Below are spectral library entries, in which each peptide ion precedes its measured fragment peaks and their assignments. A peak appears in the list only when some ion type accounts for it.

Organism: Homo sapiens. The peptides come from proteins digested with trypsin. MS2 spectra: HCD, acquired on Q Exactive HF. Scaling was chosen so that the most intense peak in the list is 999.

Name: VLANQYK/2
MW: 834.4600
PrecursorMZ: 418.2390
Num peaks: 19
101.072 212 Q immonium
129.103 532 y1-H2O+
130.087 282 y1-NH3+
136.076 183 Y immonium
147.113 591 y1+
158.093 88 int AN-CO
185.166 960 a2+
186.089 81 int AN
213.161 240 b2+
243.111 92 int NQ
310.178 236 y2+
314.146 266 int ANQ
420.224 127 y3-H2O+
421.209 114 y3-NH3+
438.236 81 y3+
552.280 170 y4+
606.286 83 y5-NH3+
623.317 999 y5+
736.403 400 y6+
Confidence: confident